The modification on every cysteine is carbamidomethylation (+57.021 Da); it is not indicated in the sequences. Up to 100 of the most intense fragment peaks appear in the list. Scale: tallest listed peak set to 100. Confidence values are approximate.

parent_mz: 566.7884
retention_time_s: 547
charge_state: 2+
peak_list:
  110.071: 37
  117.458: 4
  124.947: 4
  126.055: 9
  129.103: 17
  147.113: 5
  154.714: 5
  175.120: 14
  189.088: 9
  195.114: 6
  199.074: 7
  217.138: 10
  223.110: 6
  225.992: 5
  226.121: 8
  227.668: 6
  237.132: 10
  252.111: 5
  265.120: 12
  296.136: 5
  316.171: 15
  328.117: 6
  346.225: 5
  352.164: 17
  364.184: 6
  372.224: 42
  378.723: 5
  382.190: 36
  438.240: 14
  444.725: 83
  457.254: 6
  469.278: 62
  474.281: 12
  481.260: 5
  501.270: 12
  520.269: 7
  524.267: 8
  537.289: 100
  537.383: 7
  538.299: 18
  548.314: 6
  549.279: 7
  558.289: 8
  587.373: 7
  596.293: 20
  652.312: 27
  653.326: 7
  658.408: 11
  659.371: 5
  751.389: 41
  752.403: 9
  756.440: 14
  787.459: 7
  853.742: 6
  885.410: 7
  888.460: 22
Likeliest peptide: MLHVDPHQR
Match confidence: secure
Chemical formula: C48H77N17O13S | Theoretical neutral mass: 1131.5607 Da | Intensity explained: 51% | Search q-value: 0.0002 | Order not shown by the fragments: P6-Q8
Peak annotations:
m/z 537.289: y4
m/z 444.725: y7²⁺
m/z 751.389: y6
m/z 110.071: imm H
m/z 382.190: b3
m/z 652.312: y5
m/z 888.460: y7
m/z 596.293: b5
m/z 352.164: int HVD
m/z 175.120: y1
m/z 501.270: y8²⁺
m/z 217.138: a2
m/z 520.269: y4-NH3
m/z 364.184: b3-H2O
m/z 481.260: b4

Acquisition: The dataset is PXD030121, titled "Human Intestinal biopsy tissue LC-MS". This sample is of Homo sapiens origin. Recorded for this sample: material: colon biopsy tissue; clinical group: severe ulcerative colitis; treatment: none (no infliximab history). Proteolysis was carried out with trypsin. Fragmentation was carried out by HCD, with Orbitrap Exploris 480 as the instrument.